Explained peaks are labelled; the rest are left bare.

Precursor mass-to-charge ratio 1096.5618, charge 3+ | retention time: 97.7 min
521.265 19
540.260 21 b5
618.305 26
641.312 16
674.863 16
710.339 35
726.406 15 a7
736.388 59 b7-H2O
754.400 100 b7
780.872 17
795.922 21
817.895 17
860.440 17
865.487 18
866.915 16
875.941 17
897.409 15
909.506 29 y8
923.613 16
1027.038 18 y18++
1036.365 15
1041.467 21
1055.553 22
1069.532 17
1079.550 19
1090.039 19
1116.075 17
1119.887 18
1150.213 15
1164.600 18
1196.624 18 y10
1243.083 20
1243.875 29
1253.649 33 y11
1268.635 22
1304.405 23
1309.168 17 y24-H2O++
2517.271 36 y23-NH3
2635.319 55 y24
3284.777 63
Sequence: VDPIDLTPAAQNIDIQQMAGTWYLLNTASK
Assignment confidence: 60%
Neutral mass: 3286.664 Da

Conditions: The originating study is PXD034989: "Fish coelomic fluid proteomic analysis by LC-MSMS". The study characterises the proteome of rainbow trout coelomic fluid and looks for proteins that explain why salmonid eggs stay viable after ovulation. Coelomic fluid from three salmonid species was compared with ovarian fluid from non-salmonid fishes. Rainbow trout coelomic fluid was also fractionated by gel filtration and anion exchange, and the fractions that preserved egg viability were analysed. Enzymatic digestion was performed using trypsin. The instrument was timsTOF Pro.